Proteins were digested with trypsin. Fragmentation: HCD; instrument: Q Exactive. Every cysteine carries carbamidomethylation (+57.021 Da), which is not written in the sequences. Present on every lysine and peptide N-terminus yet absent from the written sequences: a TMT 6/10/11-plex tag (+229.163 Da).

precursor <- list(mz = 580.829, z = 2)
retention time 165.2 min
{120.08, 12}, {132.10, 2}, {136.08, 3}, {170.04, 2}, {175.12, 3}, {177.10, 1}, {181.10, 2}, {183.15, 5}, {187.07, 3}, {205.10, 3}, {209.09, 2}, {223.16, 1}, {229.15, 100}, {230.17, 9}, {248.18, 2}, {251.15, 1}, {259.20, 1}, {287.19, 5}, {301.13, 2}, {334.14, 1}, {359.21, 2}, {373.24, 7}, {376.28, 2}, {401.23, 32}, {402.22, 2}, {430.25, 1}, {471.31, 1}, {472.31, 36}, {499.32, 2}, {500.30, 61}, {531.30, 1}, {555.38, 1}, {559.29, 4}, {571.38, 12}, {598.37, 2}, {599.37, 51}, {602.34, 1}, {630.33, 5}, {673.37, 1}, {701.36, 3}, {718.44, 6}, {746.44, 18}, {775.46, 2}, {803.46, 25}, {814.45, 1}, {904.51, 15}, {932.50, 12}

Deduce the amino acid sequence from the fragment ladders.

The precursor appears at m/z 580.829 with charge 2+; its neutral mass is 1159.643 Da.

Reading the b ions from the N-terminus, with a proton (1.007) as the start:
b1 287.19: +286.18 = G with the terminal +229.16
b2 401.23: +114.04 = N
b3 500.30: +99.07 = V
b4 599.37: +99.07 = V
b5 746.44: +147.07 = F
b6 803.46: +57.02 = G
b7 932.50: +129.04 = E
Spacing between the final b ion and MH+ minus water: 210.14 = possibly L/I + P (order not shown)

Reading, N- to C-terminus: GNVVFGE[210.14 Da] (unresolved stretches are given as masses).

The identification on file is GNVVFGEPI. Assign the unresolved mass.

210.14 Da is PI, whose residues add up to 210.137.
The peptide's calculated mass is 1159.644 Da.

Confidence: very strong
Fragment annotation: {"120.08": "imm. F", "132.10": "y1+", "177.10": "int. FG-CO", "187.07": "int. GE", "205.10": "int. FG", "229.15": "y2+", "230.17": "intact tag", "259.20": "a1+", "287.19": "b1+", "334.14": "int. FGE", "373.24": "a2+", "401.23": "b2+", "472.31": "a3+", "500.30": "b3+", "571.38": "a4+", "599.37": "b4+", "718.44": "a5+", "746.44": "b5+", "775.46": "a6+", "803.46": "b6+", "904.51": "a7+", "932.50": "b7+"}